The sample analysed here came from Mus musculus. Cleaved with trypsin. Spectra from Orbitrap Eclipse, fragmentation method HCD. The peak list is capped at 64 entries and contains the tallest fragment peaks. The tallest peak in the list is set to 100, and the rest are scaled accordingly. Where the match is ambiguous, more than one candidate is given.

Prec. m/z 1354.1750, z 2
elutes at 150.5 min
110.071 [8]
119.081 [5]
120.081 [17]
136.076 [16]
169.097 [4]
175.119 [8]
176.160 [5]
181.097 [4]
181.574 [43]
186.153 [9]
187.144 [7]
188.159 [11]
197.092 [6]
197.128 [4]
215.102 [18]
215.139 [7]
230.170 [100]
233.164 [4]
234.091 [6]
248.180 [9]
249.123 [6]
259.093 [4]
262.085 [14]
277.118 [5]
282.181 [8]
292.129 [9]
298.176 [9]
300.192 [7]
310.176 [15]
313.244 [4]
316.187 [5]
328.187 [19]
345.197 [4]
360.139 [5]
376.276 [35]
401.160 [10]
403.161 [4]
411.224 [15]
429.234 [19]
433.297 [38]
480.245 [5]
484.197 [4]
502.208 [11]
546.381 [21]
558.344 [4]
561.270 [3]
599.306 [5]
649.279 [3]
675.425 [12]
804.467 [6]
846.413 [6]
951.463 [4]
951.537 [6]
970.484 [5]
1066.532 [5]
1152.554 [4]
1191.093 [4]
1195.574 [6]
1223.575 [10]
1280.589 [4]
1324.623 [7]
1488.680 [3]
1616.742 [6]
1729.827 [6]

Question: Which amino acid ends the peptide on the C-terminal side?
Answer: K (lysine).

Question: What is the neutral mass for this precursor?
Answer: 2706.335 Da, i.e. (m/z − 1.00728) × 2.

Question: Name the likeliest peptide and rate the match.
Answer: [Acetyl]-ATITC[Carbamidomethyl]TRFTEEYQLFEELGK[TMT6plex]
Confidence: 99%

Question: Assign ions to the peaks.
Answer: 376.276 y1 | 433.297 y2 | 546.381 y3 | 675.425 y4 | 804.467 y5 | 951.537 y6 | 215.102 b2 | 328.187 b3 | 429.234 b4 | 846.413 b7 | 1223.575 b10 | 197.092 b2-18 | 310.176 b3-18 | 411.224 b4-18 | 300.192 a3 | 1195.574 a10 | 298.176 internal TIT-18 | 316.187 internal TIT | 360.139 internal TEE | 120.081 imm(F) | 136.076 imm(Y) | 230.170 intact tag

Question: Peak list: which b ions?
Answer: b2, b3, b4, b7 and b10.

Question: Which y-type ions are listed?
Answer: y1, y2, y3, y4, y5 and y6.

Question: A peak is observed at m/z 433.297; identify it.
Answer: That peak, m/z 433.297, is y2: the last 2 residues (GK), charge 1+.